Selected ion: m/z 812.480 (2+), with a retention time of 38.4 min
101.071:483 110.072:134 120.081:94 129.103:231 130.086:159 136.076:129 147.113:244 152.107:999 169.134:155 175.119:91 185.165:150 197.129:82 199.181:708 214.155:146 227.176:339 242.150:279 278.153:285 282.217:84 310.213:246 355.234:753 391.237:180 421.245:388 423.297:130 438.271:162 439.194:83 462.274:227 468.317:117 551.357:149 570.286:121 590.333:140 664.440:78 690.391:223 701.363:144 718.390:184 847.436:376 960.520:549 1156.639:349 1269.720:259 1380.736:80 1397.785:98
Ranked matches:
* IIQLK(cr)LEQQALMK [99%]
Molecular formula: C74H130N18O20S | Share of listed intensity explained: 74% | Bonds covered: 11 of 12 | From protein: Chaperone protein ClpB (clpB, P63285) | Residues: 419-431
Identified fragments:
- Imm-Q, 101.071
- y1-H2O, 129.103
- y1-NH3, 130.086
- y1, 147.113
- a2, 199.181
- int. IQ-CO, 214.155
- b2, 227.176
- int. IQ, 242.150
- y2, 278.153
- int. LK(cr)-CO, 282.217
- int. LK(cr), 310.213
- b3, 355.234
- y3, 391.237
- int. LK(cr)L, 423.297
- int. QLK(cr), 438.271
- y4, 462.274
- b4, 468.317
- int. IQLK(cr), 551.357
- y5, 590.333
- b5, 664.440
- y11-H2O(2+), 690.391
- y6-NH3, 701.363
- y6, 718.390
- y7, 847.436
- y8, 960.520
- y9, 1156.639
- y10, 1269.720
- y11, 1397.785

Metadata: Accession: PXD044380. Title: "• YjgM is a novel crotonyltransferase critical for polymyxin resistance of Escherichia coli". The sample was taken from Escherichia coli. Conditions of this sample: material: whole-cell protein; genotype: wild type; extract: crotonyl-lysine peptide enrichment. Cleaved with trypsin. Run on Q Exactive, fragmented with HCD.